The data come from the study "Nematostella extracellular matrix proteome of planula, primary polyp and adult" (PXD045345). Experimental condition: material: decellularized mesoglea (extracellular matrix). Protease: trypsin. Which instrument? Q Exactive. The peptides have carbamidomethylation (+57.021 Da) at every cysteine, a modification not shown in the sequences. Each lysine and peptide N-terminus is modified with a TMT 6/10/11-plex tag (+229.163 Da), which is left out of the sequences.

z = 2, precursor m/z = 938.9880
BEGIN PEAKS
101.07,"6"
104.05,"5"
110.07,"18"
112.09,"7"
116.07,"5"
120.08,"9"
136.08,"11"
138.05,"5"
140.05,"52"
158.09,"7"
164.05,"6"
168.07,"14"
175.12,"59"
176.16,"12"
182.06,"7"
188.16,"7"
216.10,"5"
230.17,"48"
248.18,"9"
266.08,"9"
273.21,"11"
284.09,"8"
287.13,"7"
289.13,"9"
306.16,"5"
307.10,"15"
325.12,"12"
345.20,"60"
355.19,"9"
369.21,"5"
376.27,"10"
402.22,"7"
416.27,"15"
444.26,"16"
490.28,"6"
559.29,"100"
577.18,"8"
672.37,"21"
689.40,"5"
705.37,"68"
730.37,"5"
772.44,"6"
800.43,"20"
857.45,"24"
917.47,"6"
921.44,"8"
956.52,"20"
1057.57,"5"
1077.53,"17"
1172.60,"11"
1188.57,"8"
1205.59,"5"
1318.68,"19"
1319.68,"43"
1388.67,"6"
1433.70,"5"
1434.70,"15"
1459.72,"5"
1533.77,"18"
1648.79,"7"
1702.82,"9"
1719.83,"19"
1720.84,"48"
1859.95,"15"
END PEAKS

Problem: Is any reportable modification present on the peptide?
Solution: No modifications to list.

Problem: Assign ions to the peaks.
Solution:
mz,ion
101.07,immonium Q
104.05,immonium M
112.09,immonium R-NH3
158.09,y1-NH3
175.12,y1
216.10,int(SQ)
230.17,whole tag
287.13,int(SQA)
289.13,y2-NH3
306.16,y2
345.20,b1
402.22,y3-NH3
416.27,a2
444.26,b2
490.28,y4
559.29,b3
672.37,b4
705.37,y6
772.44,a5
800.43,b5
857.45,b6
921.44,y8
956.52,b7
1057.57,b8
1077.53,y10
1172.60,b9
1188.57,y11-NH3
1205.59,y11
1318.68,y12
1433.70,y13

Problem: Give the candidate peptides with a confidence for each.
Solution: DVDLQGVTDSQALMR, firm, 99%

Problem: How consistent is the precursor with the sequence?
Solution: Theory gives m/z 938.9854; the error is then +2.7 ppm.

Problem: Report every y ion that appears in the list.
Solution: y1, y2, y4, y6, y8, y10, y11, y12 and y13.